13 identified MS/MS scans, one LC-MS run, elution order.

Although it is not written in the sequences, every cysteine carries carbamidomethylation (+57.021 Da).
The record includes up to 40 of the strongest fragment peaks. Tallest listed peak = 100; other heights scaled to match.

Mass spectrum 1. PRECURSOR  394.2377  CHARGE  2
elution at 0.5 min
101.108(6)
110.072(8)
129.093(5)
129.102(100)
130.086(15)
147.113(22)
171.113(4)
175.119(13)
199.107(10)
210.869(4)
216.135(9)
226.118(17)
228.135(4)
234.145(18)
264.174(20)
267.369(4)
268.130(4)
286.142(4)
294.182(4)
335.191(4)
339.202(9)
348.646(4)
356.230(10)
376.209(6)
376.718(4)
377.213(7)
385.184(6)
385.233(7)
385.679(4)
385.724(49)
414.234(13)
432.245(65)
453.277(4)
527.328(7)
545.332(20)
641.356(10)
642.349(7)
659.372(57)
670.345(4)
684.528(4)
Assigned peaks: 147.113 is y1+ +K, 234.145 is y2+ +S, 335.191 is y3+ +T, 432.245 is y4+ +P, 545.332 is y5+ +L, 659.372 is y6+ +N, 356.230 is b3+ +KNL, 453.277 is b4+ +P, 641.356 is b6+ +TS, 129.102 is y1-H2O+, 130.086 is y1-NH3+, 216.135 is y2-H2O+, 414.234 is y4-H2O+, 642.349 is y6-NH3+, 226.118 is b2-NH3+, 339.202 is b3-NH3+, 101.108 is a1+, 385.233 is precursor-H2O++, 385.724 is precursor-NH3++, 171.113 is int. PT-CO, 199.107 is int. PT, 228.135 is int. NL, 268.130 is int. PTS-H2O, 286.142 is int. PTS
Possible sequences:
1) KNLPTSK (confidence 0.99)

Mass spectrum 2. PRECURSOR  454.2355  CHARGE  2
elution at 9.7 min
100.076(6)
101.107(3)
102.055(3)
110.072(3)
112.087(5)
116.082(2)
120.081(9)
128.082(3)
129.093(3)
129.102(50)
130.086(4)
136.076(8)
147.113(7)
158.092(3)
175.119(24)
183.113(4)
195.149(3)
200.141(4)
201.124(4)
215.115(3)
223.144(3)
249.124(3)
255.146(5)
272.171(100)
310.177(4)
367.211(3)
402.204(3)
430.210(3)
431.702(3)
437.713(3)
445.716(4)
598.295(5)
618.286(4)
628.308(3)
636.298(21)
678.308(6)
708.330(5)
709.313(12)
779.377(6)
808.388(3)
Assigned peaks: 175.119 is y1+ +R, 272.171 is y2+ +P, 708.330 is y6+, 200.141 is b2+ +KA, 636.298 is b6+, 158.092 is y1-NH3+, 255.146 is y2-NH3+, 183.113 is b2-NH3+, 618.286 is b6-H2O+, 101.107 is a1+, 112.087 is imm R-NH3, 136.076 is imm Y
Possible sequences:
1) KAGTYDPR (confidence 0.99)

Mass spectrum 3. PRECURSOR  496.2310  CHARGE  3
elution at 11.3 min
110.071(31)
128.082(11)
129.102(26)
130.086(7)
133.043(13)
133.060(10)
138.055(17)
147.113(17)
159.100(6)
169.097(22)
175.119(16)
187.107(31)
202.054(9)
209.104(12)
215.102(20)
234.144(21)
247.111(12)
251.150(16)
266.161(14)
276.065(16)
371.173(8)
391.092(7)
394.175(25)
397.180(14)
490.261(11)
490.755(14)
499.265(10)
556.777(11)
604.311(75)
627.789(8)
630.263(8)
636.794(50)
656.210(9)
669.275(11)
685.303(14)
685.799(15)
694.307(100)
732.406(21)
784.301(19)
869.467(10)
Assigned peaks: 147.113 is y1+ +K, 234.144 is y2+ +S, 394.175 is y3+ +C, 604.311 is y5+ +PL, 732.406 is y6+ +K, 869.467 is y7+ +H, 499.265 is y8++ +Q, 556.777 is y9++ +D, 636.794 is y10++ +C, 694.307 is y11++ +D, 215.102 is b2+ +VD, 129.102 is y1-H2O+, 130.086 is y1-NH3+, 490.261 is y8-H2O++, 490.755 is y8-NH3++, 627.789 is y10-H2O++, 685.303 is y11-H2O++, 685.799 is y11-NH3++, 187.107 is a2+, 266.161 is int. HK, 276.065 is int. DC, 371.173 is int. PLC, 391.092 is int. DCD, 110.071 is imm H, 133.043 is imm C(cam)
Possible sequences:
1) VDCDQHKPLCSK (confidence 0.99)

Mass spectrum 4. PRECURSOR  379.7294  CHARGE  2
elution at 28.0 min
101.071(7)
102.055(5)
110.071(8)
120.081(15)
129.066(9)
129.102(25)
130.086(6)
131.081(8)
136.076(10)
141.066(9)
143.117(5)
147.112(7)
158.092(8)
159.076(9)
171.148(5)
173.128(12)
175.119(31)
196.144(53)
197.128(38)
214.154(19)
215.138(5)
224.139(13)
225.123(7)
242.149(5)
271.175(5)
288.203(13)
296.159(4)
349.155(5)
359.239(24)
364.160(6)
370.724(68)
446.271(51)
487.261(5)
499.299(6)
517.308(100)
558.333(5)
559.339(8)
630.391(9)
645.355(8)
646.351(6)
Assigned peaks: 175.119 is y1+ +R, 288.203 is y2+ +L, 359.239 is y3+ +A, 446.271 is y4+ +S, 517.308 is y5+ +A, 630.391 is y6+ +L, 242.149 is b2+ +QL, 158.092 is y1-NH3+, 271.175 is y2-NH3+, 499.299 is y5-H2O+, 224.139 is b2-H2O+, 225.123 is b2-NH3+, 296.159 is b3-NH3+, 101.071 is a1+, 214.154 is a2+, 370.724 is precursor-H2O++, 131.081 is int. AS-CO, 141.066 is int. AS-H2O, 159.076 is int. AS
Possible sequences:
1) QLASALR (confidence 0.99)

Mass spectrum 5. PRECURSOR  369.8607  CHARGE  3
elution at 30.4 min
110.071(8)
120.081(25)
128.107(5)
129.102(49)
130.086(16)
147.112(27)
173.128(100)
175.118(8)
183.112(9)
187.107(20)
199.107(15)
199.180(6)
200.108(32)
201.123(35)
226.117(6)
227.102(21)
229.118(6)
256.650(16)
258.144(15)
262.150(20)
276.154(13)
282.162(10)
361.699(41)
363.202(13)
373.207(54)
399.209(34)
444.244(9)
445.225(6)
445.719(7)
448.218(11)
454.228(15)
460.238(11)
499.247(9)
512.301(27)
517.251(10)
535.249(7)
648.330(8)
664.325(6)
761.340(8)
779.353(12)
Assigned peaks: 147.112 is y1+ +K, 276.154 is y2+ +E, 373.207 is y3+ +P, 187.107 is y3++, 460.238 is y4+ +S, 664.325 is y6+ +FG, 779.353 is y7+ +D, 454.228 is y8++ +K, 201.123 is b2+ +SI, 444.244 is b4+ +KD, 648.330 is b6+ +FG, 129.102 is y1-H2O+, 130.086 is y1-NH3+, 258.144 is y2-H2O+, 499.247 is y5-H2O+, 761.340 is y7-H2O+, 445.225 is y8-H2O++, 445.719 is y8-NH3++, 183.112 is b2-H2O+, 173.128 is a2+, 199.107 is int. PE-CO, 227.102 is int. PE, 448.218 is int. KDFG, 120.081 is imm F
Possible sequences:
1) SIKDFGSPEK (confidence 0.99)

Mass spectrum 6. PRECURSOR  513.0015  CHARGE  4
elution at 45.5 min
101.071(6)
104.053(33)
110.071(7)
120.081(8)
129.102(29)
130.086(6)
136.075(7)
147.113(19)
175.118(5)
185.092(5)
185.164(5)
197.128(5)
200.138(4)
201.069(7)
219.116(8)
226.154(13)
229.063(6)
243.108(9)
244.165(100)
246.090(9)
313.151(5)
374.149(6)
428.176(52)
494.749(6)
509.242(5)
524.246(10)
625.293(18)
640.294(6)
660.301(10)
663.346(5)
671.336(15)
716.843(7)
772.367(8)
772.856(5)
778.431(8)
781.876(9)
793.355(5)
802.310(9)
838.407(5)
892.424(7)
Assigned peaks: 147.113 is y1+ +K, 244.165 is y2+ +P, 671.336 is y7+, 246.090 is b2+ +MN, 374.149 is b3+ +Q, 640.294 is b11++, 781.876 is b14++ +VPS, 129.102 is y1-H2O+, 130.086 is y1-NH3+, 226.154 is y2-H2O+, 229.063 is b2-NH3+, 185.092 is int. PS, 197.128 is int. VP, 243.108 is int. NQ, 313.151 is int. PSGA, 428.176 is int. PSGAD, 101.071 is imm Q, 104.053 is imm M, 110.071 is imm H
Possible sequences:
1) MNQLSEDARPHVPSGADPK (confidence 0.90)

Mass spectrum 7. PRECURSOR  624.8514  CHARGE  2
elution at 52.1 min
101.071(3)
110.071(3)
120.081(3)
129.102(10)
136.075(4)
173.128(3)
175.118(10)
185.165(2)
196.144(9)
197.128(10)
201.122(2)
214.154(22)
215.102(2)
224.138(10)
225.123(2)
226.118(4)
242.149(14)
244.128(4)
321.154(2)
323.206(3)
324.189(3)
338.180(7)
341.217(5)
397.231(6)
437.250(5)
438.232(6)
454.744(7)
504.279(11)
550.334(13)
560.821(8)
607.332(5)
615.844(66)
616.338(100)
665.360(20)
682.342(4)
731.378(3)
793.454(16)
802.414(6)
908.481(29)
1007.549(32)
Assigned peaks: 175.118 is y1+ +R, 338.180 is y2+ +Y, 437.250 is y3+ +V, 550.334 is y4+ +L, 665.360 is y5+ +D, 793.454 is y6+ +K, 397.231 is y6++, 908.481 is y7+ +D, 454.744 is y7++, 1007.549 is y8+ +V, 504.279 is y8++, 560.821 is y9++ +L, 242.149 is b2+ +QL, 341.217 is b3+ +V, 321.154 is y2-NH3+, 224.138 is b2-H2O+, 225.123 is b2-NH3+, 323.206 is b3-H2O+, 324.189 is b3-NH3+, 438.232 is b4-H2O+, 682.342 is b6-NH3+, 101.071 is a1+, 214.154 is a2+, 615.844 is precursor-H2O++, 616.338 is precursor-NH3++, 215.102 is int. VD, 244.128 is int. DK, 136.075 is imm Y
Possible sequences:
1) QLVDKDLVYR (confidence 0.99)

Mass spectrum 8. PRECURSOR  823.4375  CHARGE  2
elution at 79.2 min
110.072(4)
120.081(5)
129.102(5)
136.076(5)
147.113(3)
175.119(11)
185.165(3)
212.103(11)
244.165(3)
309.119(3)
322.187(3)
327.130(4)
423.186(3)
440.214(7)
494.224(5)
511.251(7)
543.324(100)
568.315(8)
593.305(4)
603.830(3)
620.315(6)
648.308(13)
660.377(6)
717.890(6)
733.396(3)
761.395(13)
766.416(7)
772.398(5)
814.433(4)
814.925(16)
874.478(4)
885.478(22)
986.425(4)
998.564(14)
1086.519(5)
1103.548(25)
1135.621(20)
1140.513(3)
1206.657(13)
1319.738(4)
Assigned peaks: 175.119 is y1+ +R, 543.324 is y5+, 772.398 is y7+ +ND, 885.478 is y8+ +L, 998.564 is y9+ +I, 1135.621 is y10+ +H, 568.315 is y10++, 1206.657 is y11+ +A, 603.830 is y11++, 1319.738 is y12+ +L, 660.377 is y12++, 717.890 is y13++ +D, 766.416 is y14++ +P, 212.103 is b2+ +NP, 327.130 is b3+ +D, 440.214 is b4+ +L, 511.251 is b5+ +A, 648.308 is b6+ +H, 761.395 is b7+ +I, 874.478 is b8+ +L, 1103.548 is b10+ +ND, 309.119 is b3-H2O+, 423.186 is b4-NH3+, 494.224 is b5-NH3+, 1086.519 is b10-NH3+, 620.315 is b12-H2O++, 733.396 is a7+, 814.433 is precursor-H2O++, 814.925 is precursor-NH3++, 322.187 is int. LAH, 110.072 is imm H
Possible sequences:
1) NPDLAHILNDPGTLR (confidence 0.99)

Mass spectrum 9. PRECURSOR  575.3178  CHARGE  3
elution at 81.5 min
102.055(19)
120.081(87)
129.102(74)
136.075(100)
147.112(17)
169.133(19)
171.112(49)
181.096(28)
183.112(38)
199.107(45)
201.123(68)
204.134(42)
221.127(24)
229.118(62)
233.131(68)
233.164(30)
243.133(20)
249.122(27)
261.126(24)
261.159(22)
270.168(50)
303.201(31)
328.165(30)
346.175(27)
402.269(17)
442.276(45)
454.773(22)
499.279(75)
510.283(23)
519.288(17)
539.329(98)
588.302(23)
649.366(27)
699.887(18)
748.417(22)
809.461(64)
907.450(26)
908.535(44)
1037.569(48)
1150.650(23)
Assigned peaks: 147.112 is y1+ +K, 204.134 is y2+ +G, 303.201 is y3+ +V, 402.269 is y4+ +V, 539.329 is y5+ +H, 270.168 is y5++, 809.461 is y8+ +GNV, 908.535 is y9+ +V, 454.773 is y9++, 1037.569 is y10+ +E, 519.288 is y10++, 1150.650 is y11+ +L, 649.366 is y12++ +F, 699.887 is y13++ +T, 748.417 is y14++ +P, 499.279 is y14+++, 229.118 is b2+ +LD, 129.102 is y1-H2O+, 510.283 is y10-H2O++, 201.123 is a2+, 171.112 is int. PT-CO, 181.096 is int. PT-H2O, 199.107 is int. PT, 221.127 is int. TF-CO, 233.164 is int. FL-CO, 243.133 is int. LE, 249.122 is int. TF, 261.159 is int. FL, 328.165 is int. PTF-H2O, 346.175 is int. PTF, 588.302 is int. PTFLE, 102.055 is imm E, 120.081 is imm F
Possible sequences:
1) LDPTFLEVGNVHVVGK (confidence 0.99)

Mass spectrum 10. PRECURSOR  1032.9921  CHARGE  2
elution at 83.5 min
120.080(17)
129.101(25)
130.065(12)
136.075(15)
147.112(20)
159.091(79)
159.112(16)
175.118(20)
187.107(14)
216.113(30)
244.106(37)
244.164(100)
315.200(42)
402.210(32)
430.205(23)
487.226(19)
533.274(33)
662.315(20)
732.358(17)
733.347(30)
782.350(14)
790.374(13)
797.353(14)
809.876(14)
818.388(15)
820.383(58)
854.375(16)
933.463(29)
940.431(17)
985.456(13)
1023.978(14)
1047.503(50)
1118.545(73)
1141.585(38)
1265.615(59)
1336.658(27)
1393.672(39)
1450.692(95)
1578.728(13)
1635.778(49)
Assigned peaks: 147.112 is y1+ +K, 244.164 is y2+ +P, 315.200 is y3+ +A, 533.274 is y5+ +SM, 662.315 is y6+ +E, 733.347 is y7+ +A, 820.383 is y8+ +S, 933.463 is y9+ +L, 1047.503 is y10+ +N, 1118.545 is y11+ +A, 1265.615 is y12+ +F, 1336.658 is y13+ +A, 1393.672 is y14+ +G, 1450.692 is y15+ +G, 1635.778 is y17+ +GQ, 818.388 is y17++, 187.107 is b2+ +SV, 430.205 is b4+ +GW, 487.226 is b5+ +G, 129.101 is y1-H2O+, 809.876 is y17-NH3++, 782.350 is b9-H2O+, 159.112 is a2+, 402.210 is a4+, 1023.978 is precursor-H2O++, 216.113 is int. GW-CO, 244.106 is int. GW, 120.080 is imm F, 159.091 is imm W
Possible sequences:
1) SVGWGQGGAFANLSAESMAPK (confidence 0.99)

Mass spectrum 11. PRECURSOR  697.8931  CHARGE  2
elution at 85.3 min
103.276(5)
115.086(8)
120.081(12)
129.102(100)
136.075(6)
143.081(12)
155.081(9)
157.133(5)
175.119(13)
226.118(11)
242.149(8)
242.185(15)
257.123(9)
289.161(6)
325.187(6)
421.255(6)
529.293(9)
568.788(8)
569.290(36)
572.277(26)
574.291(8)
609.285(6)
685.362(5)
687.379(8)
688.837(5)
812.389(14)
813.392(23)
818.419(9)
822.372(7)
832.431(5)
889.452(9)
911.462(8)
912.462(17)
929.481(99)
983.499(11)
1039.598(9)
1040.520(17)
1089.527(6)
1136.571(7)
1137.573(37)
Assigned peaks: 175.119 is y1+ +R, 289.161 is y2+ +N, 572.277 is y5+ +PGE, 685.362 is y6+ +L, 832.431 is y7+ +F, 929.481 is y8+ +P, 529.293 is y9++ +K, 912.462 is y8-NH3+, 120.081 is imm F
Possible sequences:
1) (-17.03)-QLLKPFLPGENR (confidence 0.99)
Another precursor seems to contribute: AANPGAVFEDFVR, 2+, precursor 696.85. Ions: 143.081 is b2+, 257.123 is b3+, 421.255 is y3+, 812.389 is y6+, 911.462 is y7+, 1136.571 is y10+

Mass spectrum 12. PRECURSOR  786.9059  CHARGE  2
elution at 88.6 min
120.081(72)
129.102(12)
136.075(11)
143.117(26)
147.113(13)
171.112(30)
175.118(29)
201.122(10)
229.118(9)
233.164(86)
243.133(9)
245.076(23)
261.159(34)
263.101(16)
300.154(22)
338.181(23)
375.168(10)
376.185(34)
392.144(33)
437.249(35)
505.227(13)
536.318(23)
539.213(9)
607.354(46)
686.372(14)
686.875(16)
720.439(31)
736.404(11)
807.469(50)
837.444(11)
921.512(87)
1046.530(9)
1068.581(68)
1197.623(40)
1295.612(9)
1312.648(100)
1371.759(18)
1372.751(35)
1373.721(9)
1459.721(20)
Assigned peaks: 175.118 is y1+ +R, 338.181 is y2+ +Y, 437.249 is y3+ +V, 536.318 is y4+ +V, 607.354 is y5+ +A, 720.439 is y6+ +L, 807.469 is y7+ +S, 921.512 is y8+ +N, 1068.581 is y9+ +F, 1197.623 is y10+ +E, 1312.648 is y11+ +D, 1459.721 is y12+ +F, 261.159 is b2+ +IF, 376.185 is b3+ +D, 505.227 is b4+ +E, 1295.612 is y11-NH3+, 233.164 is a2+, 143.117 is int. AV-CO, 171.112 is int. AV, 201.122 is int. SL, 245.076 is int. DE, 263.101 is int. FD, 392.144 is int. FDE, 539.213 is int. FDEF, 120.081 is imm F, 136.075 is imm Y
Possible sequences:
1) IFDEFNSLAVVYR (confidence 0.99)

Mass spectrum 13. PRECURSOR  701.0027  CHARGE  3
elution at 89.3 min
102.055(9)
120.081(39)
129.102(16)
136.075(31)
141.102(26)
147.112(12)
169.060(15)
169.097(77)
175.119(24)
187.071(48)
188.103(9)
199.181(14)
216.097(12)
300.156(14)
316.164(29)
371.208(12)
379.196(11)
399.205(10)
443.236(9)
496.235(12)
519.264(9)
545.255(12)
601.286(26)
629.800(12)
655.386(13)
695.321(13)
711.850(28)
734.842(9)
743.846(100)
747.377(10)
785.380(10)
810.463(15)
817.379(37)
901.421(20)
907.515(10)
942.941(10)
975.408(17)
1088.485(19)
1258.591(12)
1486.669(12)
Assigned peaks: 175.119 is y1+ +R, 975.408 is y7+, 1088.485 is y8+ +I, 601.286 is y9++ +I, 1258.591 is y10+ +G, 629.800 is y10++, 695.321 is y11++ +M, 1486.669 is y12+ +P, 743.846 is y12++, 817.379 is y13++ +F, 901.421 is y15++ +PA, 187.071 is b2+ +EG, 300.156 is b3+ +L, 711.850 is y12-CH4SO++, 734.842 is y12-H2O++, 785.380 is y13-CH4SO++, 169.060 is b2-H2O+, 379.196 is b4-H2O+, 102.055 is a1+, 141.102 is int. PA-CO, 169.097 is int. PA, 188.103 is int. NT-CO, 216.097 is int. NT, 316.164 is int. PAF, 399.205 is int. PMGI, 120.081 is imm F
Possible sequences:
1) EGLPAFPMGIIDNTHM(+15.99)WR (confidence 0.99)

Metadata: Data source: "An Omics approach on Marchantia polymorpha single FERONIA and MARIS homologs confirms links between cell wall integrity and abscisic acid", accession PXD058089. Source organism: Marchantia polymorpha. For digestion, trypsin was used. How were the spectra acquired? On Q Exactive Plus, using HCD.